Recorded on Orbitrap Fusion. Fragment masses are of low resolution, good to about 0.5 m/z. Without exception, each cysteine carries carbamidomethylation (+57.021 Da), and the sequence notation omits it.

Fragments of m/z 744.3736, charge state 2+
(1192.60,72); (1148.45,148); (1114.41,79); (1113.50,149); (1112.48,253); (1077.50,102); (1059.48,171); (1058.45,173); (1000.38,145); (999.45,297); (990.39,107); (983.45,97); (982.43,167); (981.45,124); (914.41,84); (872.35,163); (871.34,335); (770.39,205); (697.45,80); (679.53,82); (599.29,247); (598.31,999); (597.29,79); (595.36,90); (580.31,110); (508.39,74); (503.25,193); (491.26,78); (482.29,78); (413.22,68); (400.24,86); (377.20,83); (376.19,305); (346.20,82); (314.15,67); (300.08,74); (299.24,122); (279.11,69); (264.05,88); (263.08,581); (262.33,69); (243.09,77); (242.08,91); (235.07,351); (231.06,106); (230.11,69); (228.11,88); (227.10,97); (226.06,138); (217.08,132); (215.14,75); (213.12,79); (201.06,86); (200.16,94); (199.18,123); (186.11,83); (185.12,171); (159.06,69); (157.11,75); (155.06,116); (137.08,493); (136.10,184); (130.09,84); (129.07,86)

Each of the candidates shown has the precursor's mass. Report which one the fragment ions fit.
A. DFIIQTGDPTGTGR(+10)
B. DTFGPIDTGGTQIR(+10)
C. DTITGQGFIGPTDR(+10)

Result: A, DFIIQTGDPTGTGR(+10). b and y ions that find a matching peak: 10 for A, 2 for B and 6 for C.

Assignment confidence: 0.99
Ions assigned: y1 (185.12), y2 (242.08), y4 (400.24), y6 (598.31), y8 (770.39), y9 (871.34), y10 (999.45), y11 (1112.48), b2 (263.08), b3 (376.19), y6-H2O (580.31), y10-H2O (981.45), y10-NH3 (982.43), y10-H2O++ (491.26), a2 (235.07), b3 isotope (377.20), y10-NH3 isotope (983.45), y10 isotope (1000.38), y11 isotope (1113.50)